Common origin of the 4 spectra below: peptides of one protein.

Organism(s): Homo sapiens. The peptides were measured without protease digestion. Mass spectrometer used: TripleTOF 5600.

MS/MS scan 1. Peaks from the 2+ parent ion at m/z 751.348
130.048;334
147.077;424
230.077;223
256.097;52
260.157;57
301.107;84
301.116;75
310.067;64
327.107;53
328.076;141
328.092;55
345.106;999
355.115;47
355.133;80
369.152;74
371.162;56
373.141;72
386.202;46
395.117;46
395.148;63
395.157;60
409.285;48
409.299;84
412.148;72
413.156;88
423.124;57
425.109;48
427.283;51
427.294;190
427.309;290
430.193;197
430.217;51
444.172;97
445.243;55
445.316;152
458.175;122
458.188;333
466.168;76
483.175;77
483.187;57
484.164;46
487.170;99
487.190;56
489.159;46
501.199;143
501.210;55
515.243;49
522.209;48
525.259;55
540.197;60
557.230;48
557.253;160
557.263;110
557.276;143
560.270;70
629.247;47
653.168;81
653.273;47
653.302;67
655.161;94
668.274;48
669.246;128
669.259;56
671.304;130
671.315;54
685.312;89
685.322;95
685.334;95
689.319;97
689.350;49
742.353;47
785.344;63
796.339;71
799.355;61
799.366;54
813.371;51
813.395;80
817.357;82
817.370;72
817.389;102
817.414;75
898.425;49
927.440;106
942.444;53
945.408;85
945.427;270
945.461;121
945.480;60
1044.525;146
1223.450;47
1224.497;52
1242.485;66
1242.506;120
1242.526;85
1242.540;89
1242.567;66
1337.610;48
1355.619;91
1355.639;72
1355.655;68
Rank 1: DNDIVQGAEDQGIQ
Confidence: 0.99
Fragment assignments:
  147.077 y1
  260.157 y2
  445.243 y4
  560.270 y5
  689.319 y6
  817.370 y8
  945.427 y9
  1044.525 y10
  230.077 b2
  345.106 b3
  458.188 b4
  557.253 b5
  685.312 b6
  742.353 b7
  813.371 b8
  942.444 b9
  1242.526 b12
  1355.619 b13
  130.048 y1-NH3
  671.304 y6-H2O
  799.355 y8-H2O
  927.440 y9-H2O
  328.076 b3-NH3
  668.274 b6-NH3
  796.339 b8-NH3
  1224.497 b12-H2O
  1337.610 b13-H2O
  430.193 a4
  301.116 int. DQG
  373.141 int. EDQ
  444.172 int. AEDQ

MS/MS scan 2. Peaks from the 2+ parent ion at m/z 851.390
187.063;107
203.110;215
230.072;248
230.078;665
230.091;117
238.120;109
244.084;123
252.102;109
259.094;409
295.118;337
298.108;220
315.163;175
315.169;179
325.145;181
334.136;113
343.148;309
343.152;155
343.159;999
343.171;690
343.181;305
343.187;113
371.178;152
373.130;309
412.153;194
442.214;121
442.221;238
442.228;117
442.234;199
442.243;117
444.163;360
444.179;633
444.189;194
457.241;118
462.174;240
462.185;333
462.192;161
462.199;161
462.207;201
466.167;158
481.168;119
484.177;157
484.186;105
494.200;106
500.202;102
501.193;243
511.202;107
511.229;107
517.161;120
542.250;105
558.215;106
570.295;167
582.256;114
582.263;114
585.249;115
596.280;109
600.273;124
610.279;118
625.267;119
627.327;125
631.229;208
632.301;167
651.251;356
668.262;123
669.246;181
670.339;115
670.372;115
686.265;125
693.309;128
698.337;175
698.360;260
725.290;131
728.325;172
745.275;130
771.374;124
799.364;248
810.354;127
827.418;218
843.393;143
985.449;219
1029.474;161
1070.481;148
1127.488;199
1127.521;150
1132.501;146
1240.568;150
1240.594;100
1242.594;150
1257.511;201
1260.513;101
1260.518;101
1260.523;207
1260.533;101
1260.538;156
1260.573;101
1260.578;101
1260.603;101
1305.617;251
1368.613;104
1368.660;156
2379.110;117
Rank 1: NDIVQGAEDQGIQGEE
Confidence: 0.99
Fragment assignments:
  334.136 y3
  462.185 y4
  632.301 y6
  1132.501 y11
  1260.533 y12
  230.078 b2
  343.159 b3
  442.228 b4
  570.295 b5
  627.327 b6
  698.337 b7
  827.418 b8
  1070.481 b10
  1127.488 b11
  1240.568 b12
  1368.660 b13
  259.094 y2-H2O
  444.179 y4-H2O
  325.145 b3-H2O
  610.279 b6-NH3
  810.354 b8-NH3
  315.169 a3

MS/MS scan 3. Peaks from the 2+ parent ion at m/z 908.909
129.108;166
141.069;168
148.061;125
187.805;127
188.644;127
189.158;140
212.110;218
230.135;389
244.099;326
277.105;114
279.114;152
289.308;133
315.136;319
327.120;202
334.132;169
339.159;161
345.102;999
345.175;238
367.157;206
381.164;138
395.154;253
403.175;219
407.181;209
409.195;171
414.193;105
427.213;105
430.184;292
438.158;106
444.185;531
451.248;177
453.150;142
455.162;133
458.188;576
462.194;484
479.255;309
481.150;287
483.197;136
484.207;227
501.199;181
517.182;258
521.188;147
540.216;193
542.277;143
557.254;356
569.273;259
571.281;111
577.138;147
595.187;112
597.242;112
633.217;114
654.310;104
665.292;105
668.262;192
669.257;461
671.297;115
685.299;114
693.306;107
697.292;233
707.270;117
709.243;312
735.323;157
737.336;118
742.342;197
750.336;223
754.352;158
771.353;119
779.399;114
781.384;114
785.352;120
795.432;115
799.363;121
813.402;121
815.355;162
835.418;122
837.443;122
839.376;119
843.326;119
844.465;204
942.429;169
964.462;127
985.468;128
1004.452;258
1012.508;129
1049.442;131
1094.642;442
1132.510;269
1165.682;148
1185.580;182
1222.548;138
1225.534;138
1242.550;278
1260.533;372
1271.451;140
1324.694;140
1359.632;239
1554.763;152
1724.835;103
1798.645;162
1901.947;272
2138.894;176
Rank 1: DNDIVQGAEDQGIQGEE
Confidence: 0.99
Fragment assignments:
  148.061 y1
  277.105 y2
  334.132 y3
  462.194 y4
  1004.452 y9
  1132.510 y11
  1260.533 y12
  1359.632 y13
  345.102 b3
  458.188 b4
  557.254 b5
  685.299 b6
  742.342 b7
  813.402 b8
  942.429 b9
  1242.550 b12
  444.185 y4-H2O
  540.216 b5-NH3
  668.262 b6-NH3
  1225.534 b12-NH3
  315.136 int. QGE

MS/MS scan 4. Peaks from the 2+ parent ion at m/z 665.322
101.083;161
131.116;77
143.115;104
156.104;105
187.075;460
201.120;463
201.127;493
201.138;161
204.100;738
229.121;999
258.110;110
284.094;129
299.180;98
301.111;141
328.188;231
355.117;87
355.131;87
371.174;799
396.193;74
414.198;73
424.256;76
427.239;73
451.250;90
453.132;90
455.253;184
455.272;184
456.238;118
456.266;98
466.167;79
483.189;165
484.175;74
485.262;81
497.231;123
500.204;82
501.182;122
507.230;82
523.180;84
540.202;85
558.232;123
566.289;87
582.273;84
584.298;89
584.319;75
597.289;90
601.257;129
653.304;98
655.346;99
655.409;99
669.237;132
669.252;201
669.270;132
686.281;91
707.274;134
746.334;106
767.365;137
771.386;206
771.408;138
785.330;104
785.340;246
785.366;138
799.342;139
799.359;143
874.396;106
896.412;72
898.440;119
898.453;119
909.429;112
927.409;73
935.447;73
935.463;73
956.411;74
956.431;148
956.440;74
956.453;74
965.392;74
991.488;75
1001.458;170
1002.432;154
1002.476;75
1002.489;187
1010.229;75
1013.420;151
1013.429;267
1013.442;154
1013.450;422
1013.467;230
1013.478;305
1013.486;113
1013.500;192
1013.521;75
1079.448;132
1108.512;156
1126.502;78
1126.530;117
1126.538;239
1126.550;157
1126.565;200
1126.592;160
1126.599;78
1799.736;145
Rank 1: DIVQGAEDQGIQG
Confidence: 0.99
Fragment assignments:
  204.100 y2
  746.334 y7
  874.396 y9
  1002.432 y10
  229.121 b2
  328.188 b3
  456.238 b4
  584.298 b6
  956.431 b9
  1013.450 b10
  1126.538 b11
  187.075 y2-NH3
  799.359 y8-H2O
  566.289 b6-H2O
  1108.512 b11-H2O
  201.120 a2
  258.110 int. GAE
  301.111 int. DQG
  414.198 int. DQGI

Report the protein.
Golgi integral membrane protein 4 (GOLIM4, O00461).

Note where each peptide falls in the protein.
DNDIVQGAEDQGIQ (487-500), DNDIVQGAEDQGIQGEE (487-503), NDIVQGAEDQGIQGEE (488-503), DIVQGAEDQGIQG (489-501).

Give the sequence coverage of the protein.
They account for 17 of the protein's 696 residues (2%).